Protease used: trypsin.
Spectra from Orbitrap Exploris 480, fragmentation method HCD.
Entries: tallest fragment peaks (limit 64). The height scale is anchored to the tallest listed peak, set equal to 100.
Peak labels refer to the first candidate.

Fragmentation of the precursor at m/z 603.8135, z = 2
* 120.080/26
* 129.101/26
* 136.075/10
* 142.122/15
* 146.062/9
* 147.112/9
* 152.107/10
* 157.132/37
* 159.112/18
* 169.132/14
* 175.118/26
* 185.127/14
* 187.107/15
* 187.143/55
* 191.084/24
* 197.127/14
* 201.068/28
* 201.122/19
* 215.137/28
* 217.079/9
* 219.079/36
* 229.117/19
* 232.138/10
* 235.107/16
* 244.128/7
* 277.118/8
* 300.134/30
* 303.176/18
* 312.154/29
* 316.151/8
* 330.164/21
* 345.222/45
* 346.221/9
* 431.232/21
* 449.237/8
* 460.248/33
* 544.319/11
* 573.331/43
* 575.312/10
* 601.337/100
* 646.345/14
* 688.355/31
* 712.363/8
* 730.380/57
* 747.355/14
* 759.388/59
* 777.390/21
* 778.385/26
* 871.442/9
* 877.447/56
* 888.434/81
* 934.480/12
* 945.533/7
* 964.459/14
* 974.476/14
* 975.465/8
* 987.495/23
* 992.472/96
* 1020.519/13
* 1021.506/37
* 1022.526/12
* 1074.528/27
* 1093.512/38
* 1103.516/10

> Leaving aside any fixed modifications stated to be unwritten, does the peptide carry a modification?
No modification to report.

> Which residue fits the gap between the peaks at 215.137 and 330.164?
It works out to 115.027, which fits aspartate (D) (residue mass 115.027).

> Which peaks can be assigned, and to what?
175.118 = y1 +R | 232.138 = y2 +G | 303.176 = y3 +A | 431.232 = y4 +Q | 544.319 = y5 +L | 601.337 = y6 +G | 730.380 = y7 +E | 877.447 = y8 +F | 992.472 = y9 +D | 1093.512 = y10 +T | 215.137 = b2 +LT | 330.164 = b3 +D | 975.465 = b9 | 712.363 = y7-H2O | 197.127 = b2-H2O | 312.154 = b3-H2O | 187.143 = a2 | 217.079 = int(TD) | 277.118 = int(FE) | 120.080 = immonium F

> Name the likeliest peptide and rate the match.
LTDFEGLQAGR (0.90)

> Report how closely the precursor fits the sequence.
Using the theoretical m/z of 603.8093, one obtains an error of +7.0 ppm.

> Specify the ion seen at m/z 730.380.
The signal at m/z 730.380 corresponds to y7, namely the last 7 residues (EGLQAGR), charge 1+.

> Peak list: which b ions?
b2, b3 and b9.

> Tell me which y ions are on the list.
y1, y2, y3, y4, y5, y6, y7, y8, y9 and y10.